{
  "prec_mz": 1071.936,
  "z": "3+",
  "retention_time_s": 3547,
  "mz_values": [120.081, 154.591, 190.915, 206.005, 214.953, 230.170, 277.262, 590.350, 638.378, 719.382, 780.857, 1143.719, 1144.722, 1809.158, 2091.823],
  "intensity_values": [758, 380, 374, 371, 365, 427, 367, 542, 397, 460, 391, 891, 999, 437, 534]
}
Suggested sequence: [+304.2071]-GVEENSLDSFVFDTLIPK[+304.2071]PITQR [60%]; other [40%]
Precursor neutral mass: 3212.786 Da
Interpreted peaks: 120.081 (F immonium), 590.350 (b3), 719.382 (b4), 1143.719 (y7), 1144.722 (y7 13C)

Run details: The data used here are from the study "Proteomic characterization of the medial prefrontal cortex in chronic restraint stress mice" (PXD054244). Organism(s): Mus musculus. Sample conditions: material: medial prefrontal cortex. Enzyme used for proteolysis: trypsin. The instrument was Orbitrap Fusion Lumos.